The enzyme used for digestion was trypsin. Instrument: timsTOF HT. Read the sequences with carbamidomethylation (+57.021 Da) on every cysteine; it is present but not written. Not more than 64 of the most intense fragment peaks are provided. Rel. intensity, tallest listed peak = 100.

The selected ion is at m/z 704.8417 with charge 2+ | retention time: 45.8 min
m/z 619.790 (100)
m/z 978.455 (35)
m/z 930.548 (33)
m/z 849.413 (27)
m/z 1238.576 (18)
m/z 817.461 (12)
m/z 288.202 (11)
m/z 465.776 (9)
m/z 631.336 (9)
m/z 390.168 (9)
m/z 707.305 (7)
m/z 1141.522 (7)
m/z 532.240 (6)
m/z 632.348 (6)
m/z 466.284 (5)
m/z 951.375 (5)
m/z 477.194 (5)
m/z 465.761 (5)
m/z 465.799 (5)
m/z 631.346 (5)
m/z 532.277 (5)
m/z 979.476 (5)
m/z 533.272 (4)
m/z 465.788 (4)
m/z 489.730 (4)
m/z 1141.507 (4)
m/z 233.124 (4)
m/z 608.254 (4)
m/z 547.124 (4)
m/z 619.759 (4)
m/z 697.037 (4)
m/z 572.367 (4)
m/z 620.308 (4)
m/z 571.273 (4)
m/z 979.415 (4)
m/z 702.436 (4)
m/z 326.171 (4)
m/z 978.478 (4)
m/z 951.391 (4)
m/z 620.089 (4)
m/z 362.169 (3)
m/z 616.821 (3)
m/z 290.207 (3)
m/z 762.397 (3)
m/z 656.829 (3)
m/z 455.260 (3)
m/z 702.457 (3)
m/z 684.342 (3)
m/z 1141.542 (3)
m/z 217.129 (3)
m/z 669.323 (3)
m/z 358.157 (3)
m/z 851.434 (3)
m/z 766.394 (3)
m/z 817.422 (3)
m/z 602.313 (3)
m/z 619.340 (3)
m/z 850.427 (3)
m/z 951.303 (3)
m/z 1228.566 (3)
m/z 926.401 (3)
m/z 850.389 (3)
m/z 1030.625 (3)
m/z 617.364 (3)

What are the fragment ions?
m/z 288.20: y2
m/z 390.17: internal PYE
m/z 489.73: y8(2+)
m/z 532.28: y4
m/z 571.27: y9(2+)
m/z 619.79: y10(2+)
m/z 631.34: y5
m/z 669.32: y11(2+)
m/z 707.31: internal PYESMV
m/z 849.41: y7
m/z 978.46: y8
m/z 1141.52: y9
m/z 1238.58: y10

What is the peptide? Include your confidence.
AVPYESMVEDIR [99%]